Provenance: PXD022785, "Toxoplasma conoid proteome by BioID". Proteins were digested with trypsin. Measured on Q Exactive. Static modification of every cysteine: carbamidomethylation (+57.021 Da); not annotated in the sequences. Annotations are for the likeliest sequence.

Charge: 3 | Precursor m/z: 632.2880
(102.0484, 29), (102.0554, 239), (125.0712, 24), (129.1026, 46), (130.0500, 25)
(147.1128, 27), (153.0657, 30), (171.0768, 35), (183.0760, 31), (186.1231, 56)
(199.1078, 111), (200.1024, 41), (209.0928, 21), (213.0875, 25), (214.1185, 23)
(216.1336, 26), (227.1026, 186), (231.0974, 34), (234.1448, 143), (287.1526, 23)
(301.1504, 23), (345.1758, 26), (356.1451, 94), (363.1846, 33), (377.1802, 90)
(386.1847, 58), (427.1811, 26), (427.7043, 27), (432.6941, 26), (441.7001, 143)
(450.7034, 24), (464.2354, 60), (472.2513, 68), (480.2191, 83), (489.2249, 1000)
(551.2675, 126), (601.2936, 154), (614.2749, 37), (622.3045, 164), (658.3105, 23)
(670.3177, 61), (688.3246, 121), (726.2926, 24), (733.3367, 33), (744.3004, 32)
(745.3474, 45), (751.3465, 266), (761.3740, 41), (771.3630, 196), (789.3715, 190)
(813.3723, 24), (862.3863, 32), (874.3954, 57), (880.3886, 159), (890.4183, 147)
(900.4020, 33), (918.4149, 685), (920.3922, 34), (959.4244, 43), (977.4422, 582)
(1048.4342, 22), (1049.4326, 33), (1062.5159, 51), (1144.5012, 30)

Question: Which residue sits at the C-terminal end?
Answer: It is lysine (K).

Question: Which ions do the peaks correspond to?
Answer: 102.06 imm. E, 129.10 y1-H2O, 147.11 y1, 199.11 int EP-CO, 209.09 int EP-H2O, 213.09 int TE-H2O, 216.13 y2-H2O, 227.10 int EP, 231.10 int TE, 234.14 y2, 301.15 b5^2+, 345.18 y3-H2O, 356.15 int EPE, 363.18 y3, 386.18 b7-H2O^2+, 427.18 int PEEA, 450.70 b8-H2O^2+, 464.24 y4, 472.25 b4, 480.22 y9-H2O^2+, 489.22 y9^2+, 551.27 y5, 601.29 b5, 622.30 y6, 670.32 b6-H2O, 688.32 b6, 733.34 y7-H2O, 751.35 y7, 761.37 a7, 771.36 b7-H2O, 789.37 b7, 862.39 y8-H2O, 880.39 y8, 890.42 a8, 900.40 b8-H2O, 918.41 b8, 959.42 y9-H2O, 977.44 y9, 1144.50 b10

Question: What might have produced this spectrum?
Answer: {"IRSDESTEPEEASTESK": 0.99}

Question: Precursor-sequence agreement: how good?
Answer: The mass error is -0.9 ppm, as the calculated m/z is 632.2886.

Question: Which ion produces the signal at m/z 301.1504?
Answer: The annotation at m/z 301.1504 is b5^2+, which stands for the first 5 residues (IRSDE), charge 2+.

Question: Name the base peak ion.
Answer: The peak at m/z 489.2249 comes from y9^2+, that is, the last 9 residues (PEEASTESK), charge 2+.